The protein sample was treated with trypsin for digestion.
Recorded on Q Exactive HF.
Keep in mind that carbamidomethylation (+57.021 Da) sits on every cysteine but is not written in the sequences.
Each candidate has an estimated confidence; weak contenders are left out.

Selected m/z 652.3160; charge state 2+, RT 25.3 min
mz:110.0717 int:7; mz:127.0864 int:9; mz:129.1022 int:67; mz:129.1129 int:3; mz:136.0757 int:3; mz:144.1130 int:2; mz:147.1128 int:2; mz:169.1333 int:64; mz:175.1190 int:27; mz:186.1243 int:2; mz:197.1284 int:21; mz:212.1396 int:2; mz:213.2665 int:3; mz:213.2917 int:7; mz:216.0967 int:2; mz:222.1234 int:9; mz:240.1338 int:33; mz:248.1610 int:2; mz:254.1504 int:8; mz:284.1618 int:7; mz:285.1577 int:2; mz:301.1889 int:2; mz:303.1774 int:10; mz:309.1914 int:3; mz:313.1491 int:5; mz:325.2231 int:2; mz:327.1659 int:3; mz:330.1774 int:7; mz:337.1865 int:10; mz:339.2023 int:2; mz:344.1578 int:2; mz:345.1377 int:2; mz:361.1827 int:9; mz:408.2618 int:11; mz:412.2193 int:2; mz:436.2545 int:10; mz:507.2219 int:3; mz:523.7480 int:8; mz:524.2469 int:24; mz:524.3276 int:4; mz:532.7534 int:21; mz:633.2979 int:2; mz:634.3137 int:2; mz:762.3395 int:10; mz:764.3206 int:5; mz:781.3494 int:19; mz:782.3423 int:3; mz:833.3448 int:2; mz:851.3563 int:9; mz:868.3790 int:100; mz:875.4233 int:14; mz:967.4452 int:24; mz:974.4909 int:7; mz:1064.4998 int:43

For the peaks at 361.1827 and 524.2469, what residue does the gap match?
They sit 163.0642 apart, and that matches tyrosine (Y) (residue mass 163.0633).

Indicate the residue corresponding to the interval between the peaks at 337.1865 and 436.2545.
The residue mass of valine (V) is 99.0684, which matches the gap of 99.0680.

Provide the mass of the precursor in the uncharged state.
Multiplying (m/z − 1.00728) by 2 gives a neutral mass of 1302.617 Da.

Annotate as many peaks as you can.
175.1190: y1 +R, 361.1827: y3 +GE, 524.2469: y4 +Y, 781.3494: y6 +QE, 868.3790: y7 +S, 967.4452: y8 +V, 1064.4998: y9 +P, 532.7534: y9^2+, 240.1338: b2 +[Gln->pyro-Glu]-QK, 337.1865: b3 +P, 436.2545: b4 +V, 344.1578: y3-NH3, 507.2219: y4-NH3, 764.3206: y6-NH3, 851.3563: y7-NH3, 523.7480: y9-H2O^2+, 222.1234: b2-H2O, 634.3137: b6-NH3, 212.1396: a2, 309.1914: a3, 408.2618: a4, 169.1333: int. PV-CO, 197.1284: int. PV, 216.0967: int. SQ, 284.1618: int. PVS, 325.2231: int. KPV, 345.1377: int. SQE, 412.2193: int. PVSQ, 129.1129: imm(R), 136.0757: imm(Y)

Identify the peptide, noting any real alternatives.
  [Gln->pyro-Glu]-QKPVSQEYGER, probability 0.99

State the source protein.
Small monomeric GTPase (DPMN_128980, A0A9D4H4Y2), residues 228 to 238.

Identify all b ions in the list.
b2, b3 and b4.

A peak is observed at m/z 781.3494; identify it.
At m/z 781.3494: y6, corresponding to the last 6 residues (QEYGER), charge 1+.

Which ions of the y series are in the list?
y1, y3, y4, y6, y7, y8 and y9.